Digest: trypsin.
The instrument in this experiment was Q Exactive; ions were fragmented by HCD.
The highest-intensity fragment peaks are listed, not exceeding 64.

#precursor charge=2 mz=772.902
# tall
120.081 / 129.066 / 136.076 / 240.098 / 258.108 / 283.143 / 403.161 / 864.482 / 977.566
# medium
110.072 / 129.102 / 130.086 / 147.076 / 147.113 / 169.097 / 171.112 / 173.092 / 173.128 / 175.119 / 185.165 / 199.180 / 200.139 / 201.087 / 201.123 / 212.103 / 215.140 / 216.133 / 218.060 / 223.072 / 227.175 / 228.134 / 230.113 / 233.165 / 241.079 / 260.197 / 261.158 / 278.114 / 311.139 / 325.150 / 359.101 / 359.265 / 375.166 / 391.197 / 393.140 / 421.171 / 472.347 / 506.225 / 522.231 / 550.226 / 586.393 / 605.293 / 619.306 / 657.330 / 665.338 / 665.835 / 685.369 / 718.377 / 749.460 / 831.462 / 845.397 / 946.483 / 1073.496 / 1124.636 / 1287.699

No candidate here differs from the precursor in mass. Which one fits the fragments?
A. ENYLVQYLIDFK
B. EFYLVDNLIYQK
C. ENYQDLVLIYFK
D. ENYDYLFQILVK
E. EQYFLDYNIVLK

Final answer: E, EQYFLDYNIVLK. The number of matched b and y ions is 2 for A, 1 for B, 1 for C, 3 for D and 12 for E.

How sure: 0.99
Matched peaks: y1 = 147.113 | y2 = 260.197 | y3 = 359.265 | y4 = 472.347 | y5 = 586.393 | y6 = 749.460 | y7 = 864.482 | y8 = 977.566 | y9 = 1124.636 | y10 = 1287.699 | b2 = 258.108 | b3 = 421.171 | y1-H2O = 129.102 | y1-NH3 = 130.086 | b2-H2O = 240.098 | b2-NH3 = 241.079 | b3-H2O = 403.161 | b4-H2O = 550.226 | a2 = 230.113 | int. NI-CO = 200.139 | int. NI = 228.134 | int. FL-CO = 233.165 | int. FL = 261.158 | int. YN = 278.114 | int. YF-CO = 283.143 | int. YF = 311.139 | int. YNI = 391.197 | int. DYN = 393.140 | int. LDYN = 506.225 | immonium F = 120.081 | immonium Y = 136.076